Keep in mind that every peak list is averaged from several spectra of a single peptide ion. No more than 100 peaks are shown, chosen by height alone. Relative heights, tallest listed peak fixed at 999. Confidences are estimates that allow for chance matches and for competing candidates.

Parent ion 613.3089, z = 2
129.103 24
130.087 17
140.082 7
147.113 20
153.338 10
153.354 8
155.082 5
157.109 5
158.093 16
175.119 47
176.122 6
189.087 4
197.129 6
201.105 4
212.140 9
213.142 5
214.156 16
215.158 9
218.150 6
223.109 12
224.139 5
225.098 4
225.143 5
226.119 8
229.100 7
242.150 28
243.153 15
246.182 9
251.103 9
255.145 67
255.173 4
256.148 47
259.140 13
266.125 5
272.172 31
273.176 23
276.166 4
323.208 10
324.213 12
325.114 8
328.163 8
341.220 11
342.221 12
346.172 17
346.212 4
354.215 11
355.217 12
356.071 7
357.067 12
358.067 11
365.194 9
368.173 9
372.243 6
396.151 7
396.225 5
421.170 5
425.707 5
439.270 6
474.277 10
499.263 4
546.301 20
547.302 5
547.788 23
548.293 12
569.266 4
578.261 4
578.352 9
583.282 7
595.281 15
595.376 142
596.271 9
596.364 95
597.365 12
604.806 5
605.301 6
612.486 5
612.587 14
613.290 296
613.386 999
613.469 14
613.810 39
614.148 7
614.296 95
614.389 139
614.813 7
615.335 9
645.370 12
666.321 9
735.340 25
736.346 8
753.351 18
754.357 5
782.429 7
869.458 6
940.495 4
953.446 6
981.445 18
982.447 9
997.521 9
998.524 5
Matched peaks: y1 +R at 175.119; y5 at 546.301; y6 +V at 645.370; y7 +H at 782.429; y8 +S at 869.458; y9 +A at 940.495; y10 +G at 997.521; y10^2 at 499.263; y11^2 +P at 547.788; b2 +MP at 229.100; y1-18 at 157.109; y1-17 at 158.093; a2 at 201.105; y1+i at 176.122; y5+i at 547.302; y11^2+i at 548.293; y10+i at 998.524
Candidate: MPGASHVGVSQR [90%]
Molecular formula: C50H84N18O16S
Calculated monoisotopic mass: 1224.6033 Da
Protein: Ribonuclease G (rng, P0A9J0)
Protein's organism: Escherichia coli

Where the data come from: Sample species: Escherichia coli. Peptides were fragmented with HCD.